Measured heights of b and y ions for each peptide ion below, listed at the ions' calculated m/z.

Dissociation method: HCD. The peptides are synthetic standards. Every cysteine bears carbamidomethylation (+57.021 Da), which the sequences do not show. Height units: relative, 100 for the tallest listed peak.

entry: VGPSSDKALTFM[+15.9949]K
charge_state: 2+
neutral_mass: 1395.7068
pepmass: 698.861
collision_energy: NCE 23
MZ: [147.1128, 157.0972, 294.1482, 341.1819, 428.2140, 441.2166, 542.2643, 543.2409, 552.2902, 620.8157, 625.8079, 649.3265, 655.3484, 671.3359, 726.3855, 742.3730, 854.4804, 855.4570, 956.5048, 969.5074, 1056.5394, 1103.5731, 1143.5714, 1240.6241, 1250.6085]
h: [9, 3, 12, 2, 2, 10, 13, 8, 2, 100, 7, 78, 6, 6, 8, 5, 8, 12, 6, 4, 6, 10, 3, 2, 4]
ion: ["y1", "b2", "y2", "b4", "b5", "y3", "y4", "b6", "b11^2", "y11^2", "b12^2", "y12^2", "y5", "b7", "y6", "b8", "y7", "b9", "b10", "y8", "y9", "b11", "y10", "y11", "b12"]

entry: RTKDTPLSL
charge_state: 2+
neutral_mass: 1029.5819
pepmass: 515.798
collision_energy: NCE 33
MZ: [132.1019, 219.1339, 258.1561, 301.6665, 332.2180, 350.1928, 386.2510, 406.7349, 429.2708, 450.2509, 501.2780, 530.3184, 602.3256, 645.3454, 699.3784, 812.4625, 899.4945]
h: [30, 100, 3, 9, 2, 41, 9, 76, 21, 49, 66, 7, 81, 4, 6, 81, 13]
ion: ["y1", "y2", "b2", "b5^2", "y3", "b6^2", "b3", "b7^2", "y4", "b8^2", "b4", "y5", "b5", "y6", "b6", "b7", "b8"]

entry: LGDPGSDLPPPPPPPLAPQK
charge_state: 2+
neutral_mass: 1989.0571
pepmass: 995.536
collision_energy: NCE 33
MZ: [147.1128, 286.1397, 372.2242, 383.1925, 440.2140, 443.2613, 521.3082, 527.2460, 569.8346, 618.3610, 642.2729, 653.3981, 750.4509, 755.3570, 847.5036, 852.4098, 852.9696, 944.5564, 949.4625, 1041.6091, 1138.6619, 1235.7147, 1348.7987]
h: [1, 3, 20, 4, 3, 4, 22, 5, 14, 28, 17, 5, 19, 64, 67, 8, 2, 61, 1, 100, 30, 36, 1]
ion: ["y1", "b3", "y3", "b4", "b5", "y4", "y10^2", "b6", "y11^2", "y12^2", "b7", "y6", "y7", "b8", "y8", "b9", "y17^2", "y9", "b10", "y10", "y11", "y12", "y13"]

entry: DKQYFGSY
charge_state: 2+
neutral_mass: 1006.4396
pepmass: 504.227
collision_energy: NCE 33
MZ: [182.0812, 244.1292, 269.1132, 326.1347, 370.1741, 372.1878, 473.2031, 535.2511, 682.3195, 739.3409, 826.3730]
h: [100, 9, 39, 4, 3, 11, 3, 12, 7, 9, 5]
ion: ["y1", "b2", "y2", "y3", "b6^2", "b3", "y4", "b4", "b5", "b6", "b7"]

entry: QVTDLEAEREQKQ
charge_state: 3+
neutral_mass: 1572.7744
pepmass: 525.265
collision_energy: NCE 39
MZ: [138.0893, 147.0764, 228.1343, 275.1714, 329.1819, 344.6905, 403.2299, 444.7303, 509.2516, 557.2930, 565.7936, 586.2831, 623.3071, 650.3124, 673.8309, 688.3737, 714.3599, 817.4163, 888.4534, 1017.4960, 1130.5801, 1245.6069]
h: [21, 100, 12, 33, 2, 2, 4, 21, 23, 15, 23, 6, 15, 6, 8, 12, 4, 15, 44, 33, 8, 4]
ion: ["y2^2", "y1", "b2", "y2", "b3", "y5^2", "y3", "y7^2", "y8^2", "b5", "y9^2", "b10^2", "y10^2", "b11^2", "y11^2", "y5", "b12^2", "y6", "y7", "y8", "y9", "y10"]

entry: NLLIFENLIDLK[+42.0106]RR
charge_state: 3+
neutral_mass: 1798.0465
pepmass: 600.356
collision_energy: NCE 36
MZ: [175.1190, 228.1343, 307.7085, 331.2201, 341.2183, 365.2219, 421.7640, 478.3060, 535.3275, 599.8488, 614.4097, 673.3830, 729.4366, 729.9250, 730.4134, 734.9241, 786.4670, 842.5207, 843.0091, 1069.6477, 1198.6903]
h: [14, 33, 23, 1, 25, 2, 2, 4, 24, 16, 23, 86, 4, 100, 44, 1, 100, 2, 3, 1, 1]
ion: ["y1", "b2", "y4^2", "y2", "b3", "y5^2", "y6^2", "y7^2", "y8^2", "y9^2", "y4", "y10^2", "y5", "y11^2", "b6", "b12^2", "y12^2", "y6", "y13^2", "y8", "y9"]

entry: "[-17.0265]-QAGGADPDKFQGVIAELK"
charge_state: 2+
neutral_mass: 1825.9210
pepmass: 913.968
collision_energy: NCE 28
MZ: [147.1128, 260.1969, 297.1194, 368.1565, 389.2395, 460.2766, 483.1834, 566.8398, 573.3607, 578.2569, 627.7911, 672.8797, 684.3331, 729.4505, 730.3932, 822.9332, 857.5091, 970.4265, 1004.5775, 1132.6725, 1254.5750, 1344.7522, 1367.6591, 1567.7388]
h: [22, 29, 10, 15, 7, 21, 11, 7, 11, 9, 14, 100, 6, 7, 10, 6, 15, 6, 9, 4, 13, 17, 5, 10]
ion: ["y1", "y2", "b4", "b5", "y3", "y4", "b6", "y10^2", "y5", "b12^2", "b13^2", "y12^2", "b14^2", "y7", "y13^2", "y16^2", "y8", "b10", "y9", "y10", "b13", "y12", "b14", "b16"]

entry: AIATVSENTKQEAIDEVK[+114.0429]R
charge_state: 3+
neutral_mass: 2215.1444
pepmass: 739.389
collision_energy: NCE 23
MZ: [175.1190, 185.1284, 256.1656, 357.2133, 380.7010, 417.2568, 437.2431, 456.2816, 472.7616, 516.3253, 537.2829, 572.3038, 601.3122, 636.8251, 645.3679, 665.3597, 672.3437, 715.8835, 728.8857, 760.3948, 772.9050, 786.3992, 837.4263, 850.9205, 873.4789, 880.9423, 887.4469, 900.4547, 930.4765, 944.5160, 981.0004, 1015.5419, 1016.5189, 1021.5237, 1073.5586, 1201.6172, 1272.6431, 1343.6802]
h: [6, 30, 15, 12, 3, 8, 6, 8, 4, 8, 3, 5, 3, 21, 10, 3, 32, 4, 8, 46, 14, 8, 14, 5, 23, 94, 2, 2, 42, 12, 44, 4, 100, 3, 5, 2, 4, 6]
ion: ["y1", "b2", "b3", "b4", "y5^2", "y2", "y6^2", "b5", "y7^2", "y3", "y8^2", "b11^2", "y9^2", "b12^2", "y4", "y10^2", "b13^2", "y11^2", "b14^2", "y5", "y12^2", "b8", "y13^2", "b16^2", "y6", "y14^2", "b9", "b17^2", "y15^2", "y7", "y16^2", "b10", "y17^2", "b18^2", "y8", "y9", "b12", "b13"]

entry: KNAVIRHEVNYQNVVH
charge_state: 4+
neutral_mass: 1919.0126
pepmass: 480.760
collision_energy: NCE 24
MZ: [156.0768, 234.6319, 255.1452, 298.6612, 316.8506, 349.8734, 354.2136, 380.1928, 387.8878, 410.2510, 437.2143, 442.2422, 468.2565, 474.7723, 484.9284, 522.9427, 524.3065, 581.3280, 596.3151, 597.9798, 662.8597, 726.8890, 759.3784, 783.9104, 873.4213]
h: [31, 2, 16, 3, 2, 7, 11, 14, 32, 3, 5, 22, 80, 18, 26, 7, 25, 100, 19, 4, 43, 7, 8, 6, 3]
ion: ["y1", "y4^2", "y2", "y5^2", "b8^3", "b9^3", "y3", "y6^2", "b10^3", "b7^2", "y7^2", "b11^3", "y4", "b8^2", "b12^3", "b13^3", "b9^2", "b10^2", "y5", "y15^3", "b11^2", "b12^2", "y6", "b13^2", "y7"]

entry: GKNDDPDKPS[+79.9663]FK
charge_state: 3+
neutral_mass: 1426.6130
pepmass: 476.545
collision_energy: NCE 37
MZ: [147.1128, 186.1237, 279.6198, 294.1812, 300.1666, 415.1936, 530.2205, 558.2324, 742.3002]
h: [92, 95, 6, 31, 23, 31, 100, 8, 14]
ion: ["y1", "b2", "y4^2", "y2", "b3", "b4", "b5", "y4", "b7"]

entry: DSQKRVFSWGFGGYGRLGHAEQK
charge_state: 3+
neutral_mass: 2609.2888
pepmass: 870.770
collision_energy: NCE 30
MZ: [147.1128, 275.1714, 404.2140, 475.2511, 567.7881, 596.2989, 608.3151, 612.3100, 615.3209, 636.8258, 669.3315, 698.3439, 710.3600, 738.8707, 808.3862, 861.4577, 875.4265, 914.9475, 948.9606, 995.5381, 998.4948, 1000.0003, 1068.5298, 1104.0483, 1168.5696, 1191.5906, 1232.5989, 1272.6444]
h: [69, 44, 12, 25, 6, 6, 12, 19, 12, 12, 19, 19, 12, 6, 12, 38, 12, 19, 12, 19, 19, 25, 44, 19, 100, 12, 12, 12]
ion: ["y1", "y2", "y3", "y4", "b9^2", "b10^2", "y11^2", "y5", "b5", "y12^2", "y6", "b12^2", "y13^2", "y14^2", "b14^2", "b7", "y16^2", "b16^2", "y17^2", "y9", "y18^2", "b18^2", "b19^2", "b20^2", "b21^2", "b10", "b22^2", "y12"]

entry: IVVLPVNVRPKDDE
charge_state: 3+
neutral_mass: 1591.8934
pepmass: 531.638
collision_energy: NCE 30
MZ: [213.1598, 312.2282, 486.7409, 536.2751, 584.8015, 603.2620, 641.3435, 690.8777, 740.4119, 759.3632, 858.4316, 972.4745, 1071.5430, 1168.5957]
h: [27, 6, 1, 2, 100, 3, 23, 14, 3, 2, 2, 8, 3, 16]
ion: ["b2", "b3", "y8^2", "y9^2", "y10^2", "y5", "y11^2", "y12^2", "y13^2", "y6", "y7", "y8", "y9", "y10"]

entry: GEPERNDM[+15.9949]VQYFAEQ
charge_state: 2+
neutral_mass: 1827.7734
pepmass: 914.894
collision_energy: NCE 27
MZ: [147.0764, 187.0713, 276.1190, 284.1241, 347.1561, 413.1667, 473.1902, 494.2245, 522.7244, 569.2678, 586.7537, 657.2878, 668.2853, 683.3107, 741.8195, 777.3381, 785.3464, 798.3376, 821.8619, 841.8594, 884.4149, 945.3730, 1044.4415, 1172.5001, 1335.5634, 1482.6318, 1553.6689, 1642.7166, 1682.7115]
h: [25, 10, 26, 2, 20, 2, 3, 26, 5, 9, 44, 12, 99, 6, 66, 62, 8, 16, 15, 38, 3, 22, 51, 100, 91, 58, 35, 3, 6]
ion: ["y1", "b2", "y2", "b3", "y3", "b4", "b8^2", "y4", "b9^2", "b5", "b10^2", "y5", "b11^2", "b6", "b12^2", "b13^2", "y6", "b7", "y13^2", "b14^2", "y7", "b8", "b9", "b10", "b11", "b12", "b13", "y13", "b14"]

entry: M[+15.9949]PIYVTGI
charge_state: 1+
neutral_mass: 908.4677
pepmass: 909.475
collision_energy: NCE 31
MZ: [132.1019, 189.1234, 245.0954, 290.1711, 358.1795, 389.2395, 521.2429, 552.3028, 620.3112, 721.3589, 762.4396, 778.3804]
h: [1, 1, 53, 18, 100, 3, 66, 7, 34, 8, 3, 2]
ion: ["y1", "y2", "b2", "y3", "b3", "y4", "b4", "y5", "b5", "b6", "y7", "b7"]